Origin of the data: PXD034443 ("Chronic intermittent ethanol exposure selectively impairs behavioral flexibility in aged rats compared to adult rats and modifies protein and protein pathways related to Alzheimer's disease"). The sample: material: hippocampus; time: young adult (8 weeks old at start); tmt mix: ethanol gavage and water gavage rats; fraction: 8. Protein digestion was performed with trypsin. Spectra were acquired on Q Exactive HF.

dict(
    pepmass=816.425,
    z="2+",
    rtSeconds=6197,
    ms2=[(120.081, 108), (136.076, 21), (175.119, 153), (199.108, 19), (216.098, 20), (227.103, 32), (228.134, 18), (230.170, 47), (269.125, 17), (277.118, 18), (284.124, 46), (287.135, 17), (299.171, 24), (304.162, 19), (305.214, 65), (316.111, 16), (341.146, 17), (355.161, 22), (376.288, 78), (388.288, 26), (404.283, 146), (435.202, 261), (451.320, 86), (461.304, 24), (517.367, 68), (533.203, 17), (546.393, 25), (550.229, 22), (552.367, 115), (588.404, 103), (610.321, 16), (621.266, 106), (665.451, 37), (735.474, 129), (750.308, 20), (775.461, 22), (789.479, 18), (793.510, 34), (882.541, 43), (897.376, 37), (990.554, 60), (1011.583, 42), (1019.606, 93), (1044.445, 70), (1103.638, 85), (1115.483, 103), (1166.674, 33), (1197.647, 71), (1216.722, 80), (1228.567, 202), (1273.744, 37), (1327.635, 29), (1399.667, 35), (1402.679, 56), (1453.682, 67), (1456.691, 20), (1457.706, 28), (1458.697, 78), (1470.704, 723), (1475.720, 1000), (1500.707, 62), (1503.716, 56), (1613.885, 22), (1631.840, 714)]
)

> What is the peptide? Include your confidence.
(+304.21)-VLAFFEADMER
Match confidence: very strong

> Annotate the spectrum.
1631.840	precursor
435.202	y3
1228.567	y10
175.119	y1
404.283	b1
735.474	b4
120.081	F immonium
621.266	y5
588.404	b3
1115.483	y9
376.288	a1
1197.647	b8
1044.445	y8
517.367	b2
305.214	whole tag
882.541	b5
1011.583	b6
897.376	y7
550.229	y4
750.308	y6
304.162	y2
533.203	y4-NH3
287.135	y2-NH3

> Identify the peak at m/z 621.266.
The signal at m/z 621.266 corresponds to y5, namely the last 5 residues (ADMER), charge 1+.

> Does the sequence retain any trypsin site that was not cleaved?
Zero.

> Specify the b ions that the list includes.
b1, b2, b3, b4, b5, b6 and b8.

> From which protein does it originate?
KIF-binding protein (Kifbp, Q4G074), residues 428 to 438.